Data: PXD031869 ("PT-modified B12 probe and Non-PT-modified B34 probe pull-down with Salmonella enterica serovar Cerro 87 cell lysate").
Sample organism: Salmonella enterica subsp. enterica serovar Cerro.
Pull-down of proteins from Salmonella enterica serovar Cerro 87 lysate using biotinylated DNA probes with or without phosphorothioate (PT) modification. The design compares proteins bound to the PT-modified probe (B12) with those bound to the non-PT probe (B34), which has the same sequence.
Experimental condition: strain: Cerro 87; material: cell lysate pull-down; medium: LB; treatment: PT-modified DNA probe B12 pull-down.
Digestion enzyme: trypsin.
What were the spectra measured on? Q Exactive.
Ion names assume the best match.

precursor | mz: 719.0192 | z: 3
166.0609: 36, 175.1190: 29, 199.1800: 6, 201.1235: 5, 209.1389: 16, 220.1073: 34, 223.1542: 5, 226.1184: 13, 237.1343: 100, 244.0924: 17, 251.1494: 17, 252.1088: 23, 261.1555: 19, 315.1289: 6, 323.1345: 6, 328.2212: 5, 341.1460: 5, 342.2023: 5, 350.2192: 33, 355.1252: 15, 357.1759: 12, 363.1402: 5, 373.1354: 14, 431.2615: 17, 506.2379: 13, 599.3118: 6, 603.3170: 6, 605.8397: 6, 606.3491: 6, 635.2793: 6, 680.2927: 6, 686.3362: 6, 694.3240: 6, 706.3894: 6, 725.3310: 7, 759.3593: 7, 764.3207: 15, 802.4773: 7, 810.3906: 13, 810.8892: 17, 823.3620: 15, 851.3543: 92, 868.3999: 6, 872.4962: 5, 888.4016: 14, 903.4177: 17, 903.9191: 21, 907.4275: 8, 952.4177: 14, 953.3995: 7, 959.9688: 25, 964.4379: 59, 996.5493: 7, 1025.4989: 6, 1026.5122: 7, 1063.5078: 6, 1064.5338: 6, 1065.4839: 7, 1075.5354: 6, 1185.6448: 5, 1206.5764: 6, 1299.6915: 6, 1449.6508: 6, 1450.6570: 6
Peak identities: 175.1190 (y1) | 506.2379 (y4) | 635.2793 (y5) | 764.3207 (y6) | 851.3543 (y7) | 964.4379 (y8) | 1206.5764 (y10) | 1449.6508 (y13) | 725.3310 (y13++) | 810.3906 (y15++) | 903.4177 (y17++) | 959.9688 (y18++) | 237.1343 (b2) | 350.2192 (b3) | 706.3894 (b7) | 1063.5078 (b11) | 209.1389 (a2) | 201.1235 (internal LS) | 223.1542 (internal HL-CO) | 244.0924 (internal ADG) | 251.1494 (internal HL) | 357.1759 (internal LADG) | 810.8892 (y15++ isotope) | 903.9191 (y17++ isotope) | 1450.6570 (y13 isotope)
Likeliest peptide: VHLADGLGADNKLSEEAMER
Reliability: near certain
Precursor error: -0.8 ppm
Backbone bonds with an ion: 12 of 19
Order not fixed by the main ion series: V1-H2, A4-D5, G6-L7, G8-D10, A17-E19